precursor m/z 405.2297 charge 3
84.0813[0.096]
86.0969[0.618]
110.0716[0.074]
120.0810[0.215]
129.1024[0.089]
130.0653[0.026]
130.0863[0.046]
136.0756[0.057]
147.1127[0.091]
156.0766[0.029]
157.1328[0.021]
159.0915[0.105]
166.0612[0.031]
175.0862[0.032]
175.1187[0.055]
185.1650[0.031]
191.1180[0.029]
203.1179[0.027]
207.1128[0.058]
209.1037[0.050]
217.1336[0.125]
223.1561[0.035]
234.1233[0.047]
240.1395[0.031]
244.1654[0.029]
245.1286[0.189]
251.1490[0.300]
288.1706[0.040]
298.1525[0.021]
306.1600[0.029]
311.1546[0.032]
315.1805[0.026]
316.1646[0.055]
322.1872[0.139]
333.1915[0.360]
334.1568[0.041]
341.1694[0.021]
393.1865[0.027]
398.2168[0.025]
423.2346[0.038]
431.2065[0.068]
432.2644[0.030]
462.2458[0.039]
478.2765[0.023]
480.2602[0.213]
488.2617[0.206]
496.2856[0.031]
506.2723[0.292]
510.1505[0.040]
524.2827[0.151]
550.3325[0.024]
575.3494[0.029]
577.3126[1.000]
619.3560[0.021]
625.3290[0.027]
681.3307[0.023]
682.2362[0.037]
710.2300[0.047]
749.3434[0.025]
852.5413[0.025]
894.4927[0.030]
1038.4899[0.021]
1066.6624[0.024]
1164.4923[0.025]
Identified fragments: 577.31 [y4], 86.10 [immonium L/I], 333.19 [y2], 251.15 [b2], 506.27 [b5-H2O], 120.08 [immonium F], 480.26 [y3], 245.13 [int(PF)], 524.28 [b5], 322.19 [b3], 217.13 [int(PF-CO)], 159.09 [immonium W], 84.08 [immonium K-NH3], 147.11 [y1], 129.10 [y1-H2O], 110.07 [immonium H], 431.21 [int(PFW)], 316.16 [y2-NH3], 209.10 [int(HA)], 130.09 [y1-NH3], 334.16 [int(FW)], 462.25 [y3-H2O], 423.23 [b4], 223.16 [a2], 496.29 [a5], 306.16 [int(FW-CO)], 203.12 [b4-H2O^2], 315.18 [y2-H2O], 619.36 [b6-H2O]
Hits:
1) LHATTLPFWK: 99%
Modified residues: none
Chemical formula: C60H88N14O13
Share of listed intensity explained: 78%
Taxon: Arabidopsis thaliana
Observed mass: 1212.667 Da
Order taken from the database: L1-H2

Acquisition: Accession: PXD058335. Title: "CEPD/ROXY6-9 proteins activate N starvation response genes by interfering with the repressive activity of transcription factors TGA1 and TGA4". Species: Arabidopsis thaliana. The enzyme used for digestion was trypsin. Instrument for these spectra: Q Exactive HF. Charge deconvolution was applied to those fragments whose charge was readable.